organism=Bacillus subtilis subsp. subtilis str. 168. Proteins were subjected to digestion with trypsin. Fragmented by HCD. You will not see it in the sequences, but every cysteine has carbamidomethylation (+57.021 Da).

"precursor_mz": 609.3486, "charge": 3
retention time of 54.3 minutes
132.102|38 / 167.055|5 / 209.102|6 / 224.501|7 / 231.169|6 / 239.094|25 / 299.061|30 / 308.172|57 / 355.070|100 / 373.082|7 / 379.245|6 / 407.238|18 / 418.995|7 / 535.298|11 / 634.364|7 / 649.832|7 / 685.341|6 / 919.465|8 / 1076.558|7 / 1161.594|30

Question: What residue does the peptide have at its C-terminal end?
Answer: L/I, leucine or isoleucine.

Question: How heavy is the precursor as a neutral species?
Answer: Taking the proton mass 1.00728 off the m/z and then multiplying by 3 gives 1825.024 Da.

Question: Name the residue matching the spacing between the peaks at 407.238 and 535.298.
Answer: The gap amounts to 128.060; the matching residue is glutamine (Q) at residue mass 128.059.

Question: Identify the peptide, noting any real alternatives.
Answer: VAHVQVGNNLEHALLVL
Confidence: very high

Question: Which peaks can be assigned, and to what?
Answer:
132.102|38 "y1" / 167.055|5 "none" / 209.102|6 "internal AH" / 224.501|7 "none" / 231.169|6 "y2" / 239.094|25 "none" / 299.061|30 "none" / 308.172|57 "b3" / 355.070|100 "none" / 373.082|7 "none" / 379.245|6 "a4" / 407.238|18 "b4" / 418.995|7 "none" / 535.298|11 "b5" / 634.364|7 "b6" / 649.832|7 "b12^2" / 685.341|6 "b13^2" / 919.465|8 "b9" / 1076.558|7 "none" / 1161.594|30 "b11"